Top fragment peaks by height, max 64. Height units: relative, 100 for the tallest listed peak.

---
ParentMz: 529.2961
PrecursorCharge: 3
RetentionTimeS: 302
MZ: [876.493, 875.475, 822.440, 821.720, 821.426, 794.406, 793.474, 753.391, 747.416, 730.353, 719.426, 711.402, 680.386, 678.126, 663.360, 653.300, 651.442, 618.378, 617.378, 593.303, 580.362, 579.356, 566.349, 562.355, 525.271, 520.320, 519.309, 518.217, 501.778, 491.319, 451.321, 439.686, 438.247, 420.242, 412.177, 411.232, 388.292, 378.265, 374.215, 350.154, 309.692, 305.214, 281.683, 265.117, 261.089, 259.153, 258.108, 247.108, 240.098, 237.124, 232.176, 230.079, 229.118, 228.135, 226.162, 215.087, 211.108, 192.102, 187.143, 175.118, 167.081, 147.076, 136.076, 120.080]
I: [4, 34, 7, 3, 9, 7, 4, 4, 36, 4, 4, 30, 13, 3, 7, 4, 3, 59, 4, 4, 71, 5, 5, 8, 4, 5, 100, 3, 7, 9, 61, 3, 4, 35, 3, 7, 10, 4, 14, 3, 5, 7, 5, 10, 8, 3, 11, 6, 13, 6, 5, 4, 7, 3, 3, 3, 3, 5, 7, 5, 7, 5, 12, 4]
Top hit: [+304.2071]-DVVEQMEK[+304.2071], almost certain, 99%
Modified residues: a TMTpro tag on the N-terminus and a TMTpro tag on K8; Formula: C56[13C]14H118N12[15N]4O22S; Theoretical neutral mass: 1584.8678 Da; Precursor error: -0.9 ppm; Bond coverage: 7 of 7; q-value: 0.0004; Protein: Kinectin (KTN1, Q86UP2); Position in protein: 728-735; Stretches of unproven order: none
Fragment ions: 519.309: b2 | 580.362: y2 | 451.321: y1 | 618.378: b3 | 747.416: b4 | 420.242: b1 | 875.475: b5 | 711.402: y3 | 240.098: int EQ-H2O | 258.108: int EQ | 491.319: a2 | 562.355: y2-H2O | 261.089: int ME | 822.440: y4-NH3 | 411.232: y4-H2O²⁺ | 305.214: tag ion | 229.118: int VE | 281.683: y2-H2O²⁺ | 719.426: a4 | 211.108: int VE-H2O | 226.162: y1²⁺

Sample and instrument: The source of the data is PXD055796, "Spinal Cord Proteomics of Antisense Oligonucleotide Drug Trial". Organism of origin: Homo sapiens. Recorded for this sample: run type: fraction series; material: spinal cord tissue; extract: high-pH reversed-phase peptide fraction; fraction: 55. Enzymatic digestion was performed using trypsin. The peptide ions were fragmented by HCD; the mass spectrometer was Orbitrap Astral.